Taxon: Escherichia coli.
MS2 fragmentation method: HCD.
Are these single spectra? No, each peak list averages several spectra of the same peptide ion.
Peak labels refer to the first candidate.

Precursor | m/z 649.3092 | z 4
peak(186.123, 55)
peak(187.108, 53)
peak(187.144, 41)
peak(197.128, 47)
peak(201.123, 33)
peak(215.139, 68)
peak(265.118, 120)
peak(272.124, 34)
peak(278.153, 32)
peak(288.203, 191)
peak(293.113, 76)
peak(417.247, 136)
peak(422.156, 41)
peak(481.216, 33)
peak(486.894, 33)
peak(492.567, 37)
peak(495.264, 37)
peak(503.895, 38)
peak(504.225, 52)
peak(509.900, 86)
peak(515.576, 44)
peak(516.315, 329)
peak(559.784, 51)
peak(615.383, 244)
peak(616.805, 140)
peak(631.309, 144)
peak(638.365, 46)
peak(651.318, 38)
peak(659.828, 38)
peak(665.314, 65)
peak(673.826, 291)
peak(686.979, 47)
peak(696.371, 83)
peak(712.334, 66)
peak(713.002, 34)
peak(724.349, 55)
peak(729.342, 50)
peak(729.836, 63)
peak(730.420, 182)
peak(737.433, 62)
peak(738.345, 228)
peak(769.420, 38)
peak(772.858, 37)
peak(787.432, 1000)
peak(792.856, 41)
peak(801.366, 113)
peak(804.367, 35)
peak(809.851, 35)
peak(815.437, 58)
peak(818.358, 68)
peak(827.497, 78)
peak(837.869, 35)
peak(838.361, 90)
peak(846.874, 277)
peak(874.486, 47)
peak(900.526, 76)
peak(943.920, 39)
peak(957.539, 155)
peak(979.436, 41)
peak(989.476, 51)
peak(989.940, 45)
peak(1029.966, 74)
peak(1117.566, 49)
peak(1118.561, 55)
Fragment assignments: 272.124 [GDV internal]; 288.203 [y2]; 417.247 [y3]; 516.315 [y4]; 559.784 [y10 2+]; 615.383 [y5]; 665.314 [b11-H2O 2+]; 729.342 [y13-H2O 2+]; 729.836 [b12-H2O 2+]; 730.420 [y6]; 738.345 [y13 2+]; 769.420 [y7-H2O]; 787.432 [y7]; 900.526 [y8]; 957.539 [y9]; 1118.561 [y10]
Best match: TTK(+58.01)LHVHDENNEC(+58.01)GIGDVVEIR
Est. probability: 0.90
Bond coverage: 10 of 21
From protein: Small ribosomal subunit protein uS17 (rpsQ, P0AG63)
Position in protein: 41-62